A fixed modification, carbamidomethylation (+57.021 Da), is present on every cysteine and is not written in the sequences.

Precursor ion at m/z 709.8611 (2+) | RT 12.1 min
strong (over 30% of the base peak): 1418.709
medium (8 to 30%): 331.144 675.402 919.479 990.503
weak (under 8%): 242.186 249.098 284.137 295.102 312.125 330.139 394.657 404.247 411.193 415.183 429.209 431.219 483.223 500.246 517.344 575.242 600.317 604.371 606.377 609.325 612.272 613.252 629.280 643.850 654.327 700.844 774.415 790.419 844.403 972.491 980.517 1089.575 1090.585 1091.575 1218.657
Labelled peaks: y3 = 404.247 | y4 = 517.344 | y5 = 604.371 | y6 = 675.402 | y7 = 790.419 | y8 = 919.479 | y9 = 990.503 | y10 = 1089.575 | y11^2+ = 609.325 | b3 = 330.139 | b4 = 429.209 | b5 = 500.246 | b6 = 629.280 | y9-H2O = 972.491 | y11-H2O^2+ = 600.317 | b3-H2O = 312.125 | b4-H2O = 411.193 | b5-NH3 = 483.223 | b6-NH3 = 612.272 | p-H2O^2+ = 700.844 | p = 1418.709 | VAED internal = 415.183 | y10 M+1 = 1090.585
Likeliest peptide: NSQVAEDASIKEK, 99%
Chemical formula: C58H99N17O24
Monoisotopic mass: 1417.7049 Da
Precursor mass error: +1.9 ppm
Explained intensity: 80%
Backbone bonds with an ion: 9 of 12
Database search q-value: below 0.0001
From protein: FAD-binding molybdopterin dehydrogenase (BKM63_20305, A0A1J7BNX6)
Organism: Flavobacterium johnsoniae
Precursor neutral mass: 1417.708 Da
Order taken from the database: N1-S2, K11-K13

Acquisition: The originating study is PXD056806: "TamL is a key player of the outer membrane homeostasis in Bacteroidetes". The sample is from Flavobacterium johnsoniae. Sample conditions: medium: CYE medium. Digest: trypsin. Measured on timsTOF Pro.